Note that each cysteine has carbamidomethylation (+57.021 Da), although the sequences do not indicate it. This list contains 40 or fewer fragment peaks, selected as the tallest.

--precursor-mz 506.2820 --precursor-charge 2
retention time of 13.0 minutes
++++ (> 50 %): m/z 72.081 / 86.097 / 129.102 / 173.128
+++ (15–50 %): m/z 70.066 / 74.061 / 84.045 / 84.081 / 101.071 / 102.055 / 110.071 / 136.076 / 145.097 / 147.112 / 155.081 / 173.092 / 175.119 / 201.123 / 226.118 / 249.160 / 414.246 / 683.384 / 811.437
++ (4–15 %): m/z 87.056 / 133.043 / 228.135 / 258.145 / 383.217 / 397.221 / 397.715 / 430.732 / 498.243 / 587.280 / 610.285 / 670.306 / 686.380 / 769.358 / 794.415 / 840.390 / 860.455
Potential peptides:
1. TVQSHLAAGK (good, 90%)
Modifications: none
Precursor error: -1.4 ppm
Explained intensity: 61%
Bonds covered: 3 of 9
Neutral mass: 1010.549 Da
Residues whose order the peaks leave open: T1-V2, S4-G9
Assignments: y1 at 147.112; y7 at 683.384; y8 at 811.437; b2 at 201.123; y1-H2O at 129.102; y3-NH3 at 258.145; y8-NH3 at 794.415; y8-H2O++ at 397.221; y8-NH3++ at 397.715; a1 at 74.061; a2 at 173.128; int. VQ at 228.135; Imm-V at 72.081; Imm-Q-NH3 at 84.045; Imm-K-NH3 at 84.081; Imm-L/I at 86.097; Imm-Q at 101.071; Imm-H at 110.071

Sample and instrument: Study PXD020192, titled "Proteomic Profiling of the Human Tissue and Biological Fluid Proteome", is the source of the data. Taxonomy: Homo sapiens. Experimental condition: material: frontal cortex; clinical group: normal. The proteins underwent trypsin digestion. Tandem mass spectra were obtained on Q Exactive HF by means of HCD fragmentation.